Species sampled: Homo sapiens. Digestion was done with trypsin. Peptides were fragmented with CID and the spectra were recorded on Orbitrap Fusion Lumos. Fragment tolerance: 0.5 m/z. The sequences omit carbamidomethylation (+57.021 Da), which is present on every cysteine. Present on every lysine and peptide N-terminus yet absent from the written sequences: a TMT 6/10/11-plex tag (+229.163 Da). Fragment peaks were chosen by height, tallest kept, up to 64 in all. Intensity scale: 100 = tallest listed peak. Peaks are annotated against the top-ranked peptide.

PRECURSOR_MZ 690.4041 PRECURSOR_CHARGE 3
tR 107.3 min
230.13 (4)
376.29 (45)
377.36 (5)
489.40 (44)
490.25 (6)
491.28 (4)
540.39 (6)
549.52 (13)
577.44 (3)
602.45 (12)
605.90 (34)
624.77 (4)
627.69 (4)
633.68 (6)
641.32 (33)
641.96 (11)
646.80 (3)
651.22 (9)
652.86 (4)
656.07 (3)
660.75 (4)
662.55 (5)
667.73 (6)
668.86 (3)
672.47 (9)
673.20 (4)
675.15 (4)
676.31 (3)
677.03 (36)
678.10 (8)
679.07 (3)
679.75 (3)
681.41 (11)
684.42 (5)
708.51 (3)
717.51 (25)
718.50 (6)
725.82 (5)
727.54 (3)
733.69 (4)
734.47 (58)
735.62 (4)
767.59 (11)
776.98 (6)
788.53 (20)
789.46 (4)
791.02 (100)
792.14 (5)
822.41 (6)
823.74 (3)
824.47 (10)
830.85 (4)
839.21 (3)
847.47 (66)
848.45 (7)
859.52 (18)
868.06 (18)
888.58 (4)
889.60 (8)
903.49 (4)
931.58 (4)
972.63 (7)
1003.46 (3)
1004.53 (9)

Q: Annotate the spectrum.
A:
376.29	y1 +K
489.40	y2 +L
602.45	y3 +L
717.51	y4 +D
788.53	y5 +A
859.52	y6 +A
972.63	y7 +L
549.52	b8++
605.90	b9++ +L
641.32	b10++ +A
677.03	b11++ +A
734.47	b12++ +D
791.02	b13++ +L
847.47	b14++ +L
377.36	y1 M+1
490.25	y2 M+1
718.50	y4 M+1
789.46	y5 M+1

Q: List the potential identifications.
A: ELHSTATQLAADLLK (prob. 99%)

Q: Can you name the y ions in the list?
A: y1, y2, y3, y4, y5, y6 and y7.